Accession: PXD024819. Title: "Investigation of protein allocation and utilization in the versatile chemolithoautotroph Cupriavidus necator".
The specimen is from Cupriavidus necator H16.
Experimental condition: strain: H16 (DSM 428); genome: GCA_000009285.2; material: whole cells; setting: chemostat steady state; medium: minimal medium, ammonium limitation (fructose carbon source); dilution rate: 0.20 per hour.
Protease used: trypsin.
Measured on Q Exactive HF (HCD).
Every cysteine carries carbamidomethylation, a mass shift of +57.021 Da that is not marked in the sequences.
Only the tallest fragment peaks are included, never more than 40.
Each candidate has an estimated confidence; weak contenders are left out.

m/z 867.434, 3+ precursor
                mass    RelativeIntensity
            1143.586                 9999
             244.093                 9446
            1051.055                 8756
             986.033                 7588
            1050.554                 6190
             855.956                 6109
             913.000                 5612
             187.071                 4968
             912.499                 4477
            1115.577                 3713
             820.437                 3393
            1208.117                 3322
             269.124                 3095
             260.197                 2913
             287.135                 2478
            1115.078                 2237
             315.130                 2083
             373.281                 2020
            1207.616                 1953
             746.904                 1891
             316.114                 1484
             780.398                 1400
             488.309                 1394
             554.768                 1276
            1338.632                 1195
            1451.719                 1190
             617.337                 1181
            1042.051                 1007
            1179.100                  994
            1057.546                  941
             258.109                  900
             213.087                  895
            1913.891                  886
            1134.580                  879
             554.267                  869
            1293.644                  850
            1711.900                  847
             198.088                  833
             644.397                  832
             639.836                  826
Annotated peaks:
260.197: y2
373.281: y3
488.309: y4
644.397: y6
639.836: y11(2+)
746.904: y13(2+)
820.437: y14(2+)
855.956: y15(2+)
912.499: y16(2+)
986.033: y17(2+)
1050.554: y18(2+)
1115.078: y19(2+)
1143.586: y20(2+)
1179.100: y21(2+)
1207.616: y22(2+)
187.071: b2
244.093: b3
315.130: b4
1134.580: y20-H2O(2+)
287.135: a4
258.109: internal-AGE
316.114: internal-GEE
913.000: y16(2+) 13C
1051.055: y18(2+) 13C
1115.577: y19(2+) 13C
1208.117: y22(2+) 13C
Putative peptide: ADGAGEEFLAFTLGREEYGVDILK (0.99)
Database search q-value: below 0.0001
Precursor neutral mass: 2599.280 Da
Residues whose order the peaks leave open: A1-D2, T12-L13, G14-Y18, G19-V20, L23-K24